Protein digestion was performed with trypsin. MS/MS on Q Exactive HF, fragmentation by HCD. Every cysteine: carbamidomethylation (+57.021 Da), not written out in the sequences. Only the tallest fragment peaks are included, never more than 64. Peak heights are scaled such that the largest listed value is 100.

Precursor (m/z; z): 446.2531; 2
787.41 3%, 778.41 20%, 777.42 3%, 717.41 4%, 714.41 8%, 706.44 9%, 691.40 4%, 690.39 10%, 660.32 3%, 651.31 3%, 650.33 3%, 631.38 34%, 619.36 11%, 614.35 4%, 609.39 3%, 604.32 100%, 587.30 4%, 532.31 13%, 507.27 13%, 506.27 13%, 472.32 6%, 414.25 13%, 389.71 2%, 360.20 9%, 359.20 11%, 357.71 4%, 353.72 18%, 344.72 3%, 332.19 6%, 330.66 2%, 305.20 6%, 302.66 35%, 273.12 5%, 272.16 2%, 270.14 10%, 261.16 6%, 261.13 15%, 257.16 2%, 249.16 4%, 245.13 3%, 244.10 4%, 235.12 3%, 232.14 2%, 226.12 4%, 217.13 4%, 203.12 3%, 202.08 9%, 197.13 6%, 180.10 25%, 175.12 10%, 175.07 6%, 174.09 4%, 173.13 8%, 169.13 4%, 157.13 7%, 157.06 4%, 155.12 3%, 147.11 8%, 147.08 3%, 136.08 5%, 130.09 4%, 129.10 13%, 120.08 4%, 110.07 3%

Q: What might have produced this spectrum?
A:
1) IM(ox)VSLANK (prob. 99%)

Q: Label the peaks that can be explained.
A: 129.10 y(1)-H2O; 130.09 y(1)-NH3; 147.11 y(1); 197.13 b(2)-CH4SO; 261.13 b(2); 261.16 y(2); 272.16 int SLA; 332.19 y(3); 357.71 y(7)-CH4SO++; 360.20 b(3); 389.71 y(7)++; 414.25 p-CH4SO++; 532.31 y(5); 614.35 y(6)-NH3; 631.38 y(6); 714.41 y(7)-CH4SO; 778.41 y(7)
Further peaks fit a co-eluting peptide: NSAIFPSR, charge 2, m/z 446.24; its peaks: 175.12 y(1); 202.08 b(2); 273.12 b(3); 359.20 y(3); 506.27 y(4); 619.36 y(5); 777.42 y(7)